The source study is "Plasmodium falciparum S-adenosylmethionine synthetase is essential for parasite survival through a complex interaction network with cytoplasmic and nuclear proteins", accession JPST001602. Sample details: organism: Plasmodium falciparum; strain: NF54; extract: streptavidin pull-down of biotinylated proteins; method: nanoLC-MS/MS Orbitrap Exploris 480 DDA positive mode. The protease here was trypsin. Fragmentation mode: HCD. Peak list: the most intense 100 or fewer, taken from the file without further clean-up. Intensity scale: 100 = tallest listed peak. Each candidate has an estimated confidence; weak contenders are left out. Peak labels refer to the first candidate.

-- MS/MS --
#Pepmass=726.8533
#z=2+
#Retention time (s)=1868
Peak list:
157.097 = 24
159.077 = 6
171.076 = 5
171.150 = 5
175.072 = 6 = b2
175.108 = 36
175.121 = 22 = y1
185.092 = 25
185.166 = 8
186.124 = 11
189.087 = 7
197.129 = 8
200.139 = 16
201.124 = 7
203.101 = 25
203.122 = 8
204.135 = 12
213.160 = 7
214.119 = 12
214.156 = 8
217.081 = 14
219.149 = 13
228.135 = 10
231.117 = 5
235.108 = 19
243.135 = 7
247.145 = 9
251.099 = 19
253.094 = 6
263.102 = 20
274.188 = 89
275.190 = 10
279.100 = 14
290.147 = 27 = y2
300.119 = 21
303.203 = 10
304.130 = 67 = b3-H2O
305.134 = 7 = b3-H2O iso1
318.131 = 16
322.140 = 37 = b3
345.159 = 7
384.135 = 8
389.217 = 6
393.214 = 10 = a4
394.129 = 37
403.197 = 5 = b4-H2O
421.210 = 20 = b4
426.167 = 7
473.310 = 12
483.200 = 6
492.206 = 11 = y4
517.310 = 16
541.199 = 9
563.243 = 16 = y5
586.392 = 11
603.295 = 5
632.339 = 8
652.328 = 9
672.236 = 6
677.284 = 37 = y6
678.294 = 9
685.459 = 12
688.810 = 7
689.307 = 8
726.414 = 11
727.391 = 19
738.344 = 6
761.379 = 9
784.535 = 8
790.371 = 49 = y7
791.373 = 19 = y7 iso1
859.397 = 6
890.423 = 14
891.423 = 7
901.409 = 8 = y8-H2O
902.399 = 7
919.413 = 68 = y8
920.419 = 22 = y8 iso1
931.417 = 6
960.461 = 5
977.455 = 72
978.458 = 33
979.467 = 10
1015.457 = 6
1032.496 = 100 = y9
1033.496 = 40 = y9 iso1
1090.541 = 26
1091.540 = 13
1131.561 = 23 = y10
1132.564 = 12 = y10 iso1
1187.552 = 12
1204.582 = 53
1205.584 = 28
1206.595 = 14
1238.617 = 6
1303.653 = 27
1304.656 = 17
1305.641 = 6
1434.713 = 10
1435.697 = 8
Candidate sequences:
1. SSFVLELNASDDR	0.99
Modified residues: none | Mass error: +1.9 ppm | Share of listed intensity explained: 35% | Bonds covered: 10 of 12 | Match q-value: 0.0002 | Order not shown by the fragments: S10-D11
Apparently also in the isolation window: TTDYDFMVNISEEDKDVR, charge 3, m/z 726.33; its peaks: b2 203.101, y2 274.188, b3 318.131, y3 389.217, y4 517.310, y5 632.339, y6 761.379, y7 890.423, y8 977.455, y9 1090.541, y10 1204.582, y11 1303.653